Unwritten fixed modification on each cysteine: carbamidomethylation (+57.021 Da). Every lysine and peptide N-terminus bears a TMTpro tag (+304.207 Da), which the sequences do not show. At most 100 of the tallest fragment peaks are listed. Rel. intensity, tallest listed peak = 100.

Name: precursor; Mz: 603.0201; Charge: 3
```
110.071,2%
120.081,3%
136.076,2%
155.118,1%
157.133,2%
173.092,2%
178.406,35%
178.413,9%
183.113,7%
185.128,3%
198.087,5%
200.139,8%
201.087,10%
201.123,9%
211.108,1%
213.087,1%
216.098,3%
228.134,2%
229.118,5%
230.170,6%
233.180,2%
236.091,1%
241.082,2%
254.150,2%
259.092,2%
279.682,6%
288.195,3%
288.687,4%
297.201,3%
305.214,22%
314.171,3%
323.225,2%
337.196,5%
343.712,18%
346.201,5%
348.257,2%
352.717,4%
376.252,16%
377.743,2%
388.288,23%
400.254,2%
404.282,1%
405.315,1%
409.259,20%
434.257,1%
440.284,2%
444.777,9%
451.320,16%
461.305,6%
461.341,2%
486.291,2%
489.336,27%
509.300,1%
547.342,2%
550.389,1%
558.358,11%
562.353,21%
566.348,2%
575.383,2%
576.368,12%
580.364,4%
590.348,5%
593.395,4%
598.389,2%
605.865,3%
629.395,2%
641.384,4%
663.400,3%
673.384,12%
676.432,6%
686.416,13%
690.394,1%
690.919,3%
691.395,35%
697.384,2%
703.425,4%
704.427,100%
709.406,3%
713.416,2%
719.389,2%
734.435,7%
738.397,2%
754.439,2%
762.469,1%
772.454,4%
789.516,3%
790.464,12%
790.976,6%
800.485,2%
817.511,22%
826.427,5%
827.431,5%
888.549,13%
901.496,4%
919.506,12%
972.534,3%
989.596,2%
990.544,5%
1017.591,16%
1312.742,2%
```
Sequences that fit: not identified

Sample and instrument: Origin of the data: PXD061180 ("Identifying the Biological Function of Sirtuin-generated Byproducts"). The specimen is from Homo sapiens. The sample: strain: HCT116; material: cell lysate; extract: soluble fraction after 48-58 °C heat gradient; multiplexed treatments: water control, O-acetyl-ADP-ribose, ADP-ribose, nicotinamide, NAD, AMP (1 mM each). The peptides come from proteins digested with trypsin. The instrument in this experiment was Orbitrap Fusion Lumos; ions were fragmented by HCD.